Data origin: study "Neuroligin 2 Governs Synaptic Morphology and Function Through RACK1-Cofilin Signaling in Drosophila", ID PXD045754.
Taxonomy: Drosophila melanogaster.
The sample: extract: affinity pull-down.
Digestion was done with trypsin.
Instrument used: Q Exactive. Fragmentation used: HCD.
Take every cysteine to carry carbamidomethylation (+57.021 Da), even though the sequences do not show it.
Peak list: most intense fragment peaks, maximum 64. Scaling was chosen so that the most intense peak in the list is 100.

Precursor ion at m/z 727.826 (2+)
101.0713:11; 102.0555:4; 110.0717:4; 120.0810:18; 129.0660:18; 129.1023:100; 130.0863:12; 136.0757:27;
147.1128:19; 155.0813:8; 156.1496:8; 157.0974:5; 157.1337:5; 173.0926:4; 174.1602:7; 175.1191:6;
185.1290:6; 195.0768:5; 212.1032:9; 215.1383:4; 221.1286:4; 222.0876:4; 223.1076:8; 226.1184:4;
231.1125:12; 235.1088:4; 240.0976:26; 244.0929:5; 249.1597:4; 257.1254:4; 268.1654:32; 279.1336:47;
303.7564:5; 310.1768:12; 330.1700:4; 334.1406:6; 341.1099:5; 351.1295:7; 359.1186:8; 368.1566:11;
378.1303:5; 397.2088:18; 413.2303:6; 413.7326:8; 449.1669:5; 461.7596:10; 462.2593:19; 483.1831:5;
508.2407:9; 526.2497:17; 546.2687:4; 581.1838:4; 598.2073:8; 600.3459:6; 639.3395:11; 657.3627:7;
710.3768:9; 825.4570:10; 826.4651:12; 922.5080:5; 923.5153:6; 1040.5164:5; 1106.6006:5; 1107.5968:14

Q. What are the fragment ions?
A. {"immonium Q": 101.0713, "immonium E": 102.0555, "immonium F": 120.0810, "y1-H2O": 129.1023, "y1-NH3": 130.0863, "immonium Y": 136.0757, "y1": 147.1128, "a2": 212.1032, "b2-H2O": 222.0876, "b2": 240.0976, "y2": 310.1768, "DFA internal": 334.1406, "b3-NH3": 351.1295, "QDD internal": 359.1186, "b3": 368.1566, "DDF internal": 378.1303, "y3": 397.2088, "DDFA internal": 449.1669, "b4": 483.1831, "y4-H2O": 508.2407, "y4": 526.2497, "b5-NH3": 581.1838, "b5": 598.2073, "y5": 639.3395, "y6": 710.3768}

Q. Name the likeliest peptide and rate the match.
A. [Gln->pyro-Glu]-QQQDDFAIESYK, probability 0.99

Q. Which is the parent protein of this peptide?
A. Acetyl-CoA acetyltransferase 1, isoform A (Acat1, Q9W3N9), residues 192 to 203.